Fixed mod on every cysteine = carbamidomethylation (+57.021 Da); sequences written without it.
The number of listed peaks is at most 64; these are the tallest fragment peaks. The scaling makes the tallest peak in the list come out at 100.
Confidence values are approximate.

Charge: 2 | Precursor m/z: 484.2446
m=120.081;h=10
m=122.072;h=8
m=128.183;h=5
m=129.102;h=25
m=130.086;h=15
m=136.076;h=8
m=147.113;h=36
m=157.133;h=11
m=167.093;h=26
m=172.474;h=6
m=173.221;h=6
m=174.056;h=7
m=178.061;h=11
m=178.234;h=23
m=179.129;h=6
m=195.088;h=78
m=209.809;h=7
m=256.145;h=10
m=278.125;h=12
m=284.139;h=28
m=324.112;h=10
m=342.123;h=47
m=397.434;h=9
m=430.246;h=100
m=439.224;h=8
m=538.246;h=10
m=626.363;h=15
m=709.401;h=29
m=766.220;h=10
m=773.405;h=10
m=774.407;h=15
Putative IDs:
- GHM(+15.99)PVPWK 99%
Mods: oxidation on M3
Calculated monoisotopic mass: 966.4746 Da
Mass error: +0.1 ppm
Bonds covered: 4 of 7
Protein's organism: Trichoplusia ni
Residues the ladder does not order: G1-H2, P4-V5, P6-W7
Ion assignments: y1-H2O (129.102); y1-NH3 (130.086); y1 (147.113); a2 (167.093); b2 (195.088); internal PW-CO (256.145); b3-CH4SO (278.125); internal PW (284.139); b3-H2O (324.112); b3 (342.123); y3 (430.246); b5 (538.246); y5 (626.363); y6-CH4SO (709.401); y6 (773.405)

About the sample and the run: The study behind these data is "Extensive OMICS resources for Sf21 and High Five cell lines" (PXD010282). Species listed for the study: Spodoptera frugiperda and Trichoplusia ni. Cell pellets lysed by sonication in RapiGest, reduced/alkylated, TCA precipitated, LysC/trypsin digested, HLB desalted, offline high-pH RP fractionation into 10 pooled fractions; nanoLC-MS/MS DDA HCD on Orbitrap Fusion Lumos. The sample: strain: High Five; material: cells; extract: tryptic peptides, high pH reversed-phase prefractionated; method: MaxQuant Andromeda peak list, HCD FTMS. The digesting enzyme was trypsin. Charge deconvolution was applied to those fragments whose charge was readable.